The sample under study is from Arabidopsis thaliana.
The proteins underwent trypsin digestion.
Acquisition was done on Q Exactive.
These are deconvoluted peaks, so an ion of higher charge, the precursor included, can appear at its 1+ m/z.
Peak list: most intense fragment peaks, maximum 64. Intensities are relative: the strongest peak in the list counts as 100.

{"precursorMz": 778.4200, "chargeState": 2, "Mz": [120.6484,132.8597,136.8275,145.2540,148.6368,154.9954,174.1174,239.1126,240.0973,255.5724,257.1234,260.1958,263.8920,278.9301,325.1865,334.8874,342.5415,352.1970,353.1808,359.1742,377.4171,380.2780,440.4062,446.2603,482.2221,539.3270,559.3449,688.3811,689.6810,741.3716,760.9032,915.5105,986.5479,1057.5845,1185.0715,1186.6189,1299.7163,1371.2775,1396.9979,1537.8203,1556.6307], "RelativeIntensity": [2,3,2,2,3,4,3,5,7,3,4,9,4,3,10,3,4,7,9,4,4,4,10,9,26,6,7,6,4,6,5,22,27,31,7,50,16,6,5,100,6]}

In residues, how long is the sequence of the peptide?
14 residues in total.

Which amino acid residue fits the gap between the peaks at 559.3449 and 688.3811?
Gap of 129.0362 observed, consistent with residue mass 129.0426 for glutamate (E).

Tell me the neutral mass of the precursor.
The value is 1554.825 Da, the product of (m/z − 1.00728) and 2.

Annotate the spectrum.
{"y11+": 1186.6189, "y10+": 1057.5845, "y9+": 986.5479, "b4-NH3+": 482.2221, "y8+": 915.5105, "y12+": 1299.7163, "y4+": 446.2603, "y2+": 260.1958, "b3-NH3+": 353.1808, "y5+": 559.3449, "b2-NH3+": 240.0973, "b3-H2O+": 352.1970, "y6+": 688.3811, "b2-H2O+": 239.1126, "b2+": 257.1234}

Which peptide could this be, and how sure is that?
QQIEAANLEIADLK
Confidence: near certain, 99%

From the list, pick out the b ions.
b2.